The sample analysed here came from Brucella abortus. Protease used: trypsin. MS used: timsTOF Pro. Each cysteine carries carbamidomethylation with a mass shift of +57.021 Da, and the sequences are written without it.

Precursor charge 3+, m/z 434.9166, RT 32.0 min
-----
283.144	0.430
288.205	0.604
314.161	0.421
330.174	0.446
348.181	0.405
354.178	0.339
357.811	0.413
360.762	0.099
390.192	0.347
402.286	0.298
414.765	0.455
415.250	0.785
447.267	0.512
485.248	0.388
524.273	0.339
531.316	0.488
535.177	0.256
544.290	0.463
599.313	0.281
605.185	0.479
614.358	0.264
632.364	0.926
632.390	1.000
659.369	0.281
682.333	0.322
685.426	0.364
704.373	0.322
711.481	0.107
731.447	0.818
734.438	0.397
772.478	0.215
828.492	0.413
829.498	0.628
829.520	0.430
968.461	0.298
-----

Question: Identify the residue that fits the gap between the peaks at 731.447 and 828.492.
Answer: The interval measures 97.045 and matches proline (P), residue mass 97.053.

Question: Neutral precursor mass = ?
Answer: Applying (m/z − 1.00728) × 3 yields 1301.728 Da.

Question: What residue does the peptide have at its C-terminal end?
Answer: Residue: arginine (R).

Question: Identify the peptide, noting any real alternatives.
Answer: VIDFPVTEVKR (0.98)

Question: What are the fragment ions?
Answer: 402.286 y3; 531.316 y4; 614.358 y5-H2O; 632.364 y5; 731.447 y6; 828.492 y7